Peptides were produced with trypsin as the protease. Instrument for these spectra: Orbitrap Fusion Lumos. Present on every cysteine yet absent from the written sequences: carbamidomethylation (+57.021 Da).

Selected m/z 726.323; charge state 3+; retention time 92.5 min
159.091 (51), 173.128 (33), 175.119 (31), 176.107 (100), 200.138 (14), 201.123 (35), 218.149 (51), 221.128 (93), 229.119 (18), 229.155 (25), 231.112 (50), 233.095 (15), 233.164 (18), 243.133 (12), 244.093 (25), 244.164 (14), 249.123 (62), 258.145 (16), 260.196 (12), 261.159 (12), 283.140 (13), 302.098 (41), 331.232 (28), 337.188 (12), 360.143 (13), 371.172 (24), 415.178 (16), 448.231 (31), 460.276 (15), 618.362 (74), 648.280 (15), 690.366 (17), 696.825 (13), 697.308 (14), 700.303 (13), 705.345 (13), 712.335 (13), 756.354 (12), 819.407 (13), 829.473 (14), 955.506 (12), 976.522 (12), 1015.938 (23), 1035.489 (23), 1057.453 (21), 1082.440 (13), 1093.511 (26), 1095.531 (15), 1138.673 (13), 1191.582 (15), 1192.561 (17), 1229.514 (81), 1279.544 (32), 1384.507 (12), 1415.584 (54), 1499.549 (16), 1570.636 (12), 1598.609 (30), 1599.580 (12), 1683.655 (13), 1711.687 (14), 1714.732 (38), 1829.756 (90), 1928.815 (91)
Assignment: FTVDEGLWGDSEETEELAK + a sodium ion in place of a proton (+21.982 Da) (site open) (probable)
From protein: MICOS complex subunit MIC13 (g.11060, A0A1B6GB62) | Precursor neutral mass: 2175.947 Da
Fragment assignments: 218.149 [y2] | 331.232 [y3] | 460.276 [y4] | 690.366 [y6] | 819.407 [y7] | 1035.489 [y9] | 1415.584 [y12] | 1714.732 [y15] | 1829.756 [y16] | 1928.815 [y17] | 249.123 [b2] | 1229.514 [b11] | 200.138 [y2-H2O] | 201.123 [y2-NH3] | 231.112 [b2-H2O] | 1570.636 [b14-H2O] | 221.128 [a2] | 243.133 [internal-EL] | 302.098 [internal-DEG] | 415.178 [internal-DEGL] | 159.091 [imm(W)]